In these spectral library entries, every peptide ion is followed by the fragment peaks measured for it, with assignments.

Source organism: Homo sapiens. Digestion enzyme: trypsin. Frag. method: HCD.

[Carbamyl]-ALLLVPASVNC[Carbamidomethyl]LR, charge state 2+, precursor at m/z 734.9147
200.1387: 16 a2
227.1745: 20 internal-LL
228.1338: 244 b2
237.1983: 27
281.1797: 12
313.2217: 42 a3
341.2176: 611 b3
346.2564: 15
350.2820: 54
421.3193: 77
438.3443: 13
443.3155: 11
454.3013: 361 b4
458.7364: 32 y8++
498.3026: 18
521.3862: 12
549.3776: 85
553.3711: 31 b5
562.2692: 15
606.4000: 43
625.3672: 15
649.4056: 12
661.3263: 11
663.4205: 78
694.5510: 58
696.4702: 23
700.4423: 16
707.4552: 19
708.9440: 12
709.1987: 17
709.4432: 13
713.4536: 15
714.4406: 13
717.2475: 25
717.4531: 39
717.6479: 47
717.8480: 24
718.0497: 14
726.4583: 13
726.7053: 23
728.4545: 17
729.9603: 37
730.2108: 43
730.4636: 56
730.7151: 46
730.9544: 31
731.2459: 25
731.8567: 15
732.0593: 12
748.3710: 23 y6
752.5195: 43
761.4753: 11
819.4146: 17 y7
843.4885: 15
899.4327: 23 y8-NH3
916.4643: 1000 y8
995.5910: 20
1010.6248: 11
1011.6127: 14
1015.5323: 191 y9
1071.5861: 15
1081.6260: 17
1089.5455: 45
1128.6155: 94 y10
Confidence in the match: confident, 99%

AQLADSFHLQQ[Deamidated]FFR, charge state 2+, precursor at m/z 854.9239
120.0809: 117 immonium F
133.0855: 729
175.1191: 127 y1
177.1119: 221
183.0761: 195 b2-NH3
200.1023: 1000 b2
226.1171: 111
302.1165: 116
313.1862: 372 b3
469.2548: 285 y3
488.7464: 187 y7++
598.2994: 225 y4
605.8034: 226 y9++
640.3763: 273
663.3113: 229 y10++
698.8303: 383 y11++
726.3583: 475 y5
755.3724: 410 y12++
769.5005: 225
788.0680: 171
801.3718: 118
806.1202: 366
811.3843: 122
820.6039: 185
824.4816: 198
831.8745: 226
832.9570: 239
834.1123: 367
838.1073: 194
839.4359: 584 y6
839.6823: 115
845.0198: 105
849.1136: 231
849.3645: 256
857.4798: 289
858.7898: 110
865.8064: 217
868.4404: 209
869.9134: 230
871.1413: 117
872.7479: 123
872.9243: 121
873.5870: 299
874.6151: 119
877.2274: 108
878.3705: 470
883.8380: 105
884.1749: 297
884.3467: 131
888.9836: 118
898.2388: 152
911.0555: 101
936.0076: 262
950.8467: 122
972.0132: 105
976.4916: 686 y7
1050.6327: 195
1051.6235: 198
1123.5635: 289 y8
1210.5861: 561 y9
1211.6146: 359
1325.6193: 742 y10
1396.6571: 547 y11
1509.7445: 427 y12
Confidence in the match: probable, 90%
Other contenders: AQLADSFHLQ[Deamidated]QFFR - unlikely, 5%